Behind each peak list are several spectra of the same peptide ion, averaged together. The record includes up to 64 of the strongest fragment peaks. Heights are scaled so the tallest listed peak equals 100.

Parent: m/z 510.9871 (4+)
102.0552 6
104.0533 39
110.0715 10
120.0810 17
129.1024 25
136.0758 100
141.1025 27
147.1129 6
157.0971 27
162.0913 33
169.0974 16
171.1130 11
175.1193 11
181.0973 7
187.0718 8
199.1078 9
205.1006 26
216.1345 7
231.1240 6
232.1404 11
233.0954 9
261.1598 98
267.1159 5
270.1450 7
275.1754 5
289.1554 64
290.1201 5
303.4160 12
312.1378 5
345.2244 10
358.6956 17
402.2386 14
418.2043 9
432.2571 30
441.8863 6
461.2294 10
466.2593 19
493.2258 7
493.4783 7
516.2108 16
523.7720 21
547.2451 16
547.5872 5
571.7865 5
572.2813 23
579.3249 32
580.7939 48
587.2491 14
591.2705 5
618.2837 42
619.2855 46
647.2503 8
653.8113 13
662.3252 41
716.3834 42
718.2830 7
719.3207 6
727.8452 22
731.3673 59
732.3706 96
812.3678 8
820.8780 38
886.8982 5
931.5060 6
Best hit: APTMGEMYNDSKHFSIGR (secure, 99%)
PTMs: none | Monoisotopic mass: 2039.9193 Da | Explained intensity: 57%
Interpreted peaks: Imm-E at 102.06, Imm-M at 104.05, Imm-H at 110.07, Imm-F at 120.08, Imm-Y at 136.08, a2 at 141.10, b2 at 169.10, int(IG) at 171.11, y1 at 175.12, int(PT-H2O) at 181.10, int(GE) at 187.07, int(PT) at 199.11, int(TM-CO) at 205.10, int(SK) at 216.13, y2 at 232.14, int(TM) at 233.10, b3 at 270.15, int(TMG) at 290.12, y3 at 345.22, y6²⁺ at 358.70, y4 at 432.26, y11³⁺ at 441.89, y8²⁺ at 466.26, y17⁴⁺ at 493.23, y17⁴⁺ M+1 at 493.48, int(PTMGE) at 516.21, y9²⁺ at 523.77, y14³⁺ at 547.59, y10-H2O²⁺ at 571.79, y10-NH3²⁺ at 572.28, y5 at 579.32, y10²⁺ at 580.79, b6 at 587.25, y15³⁺ at 591.27, int(PTMGEM) at 647.25, y11-NH3²⁺ at 653.81, y11²⁺ at 662.33, y6 at 716.38, b7 at 718.28, y12²⁺ at 727.85, y14-NH3²⁺ at 812.37, y14²⁺ at 820.88, y8 at 931.51

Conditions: Material from Escherichia coli was analysed. Note that fragmentation was by HCD.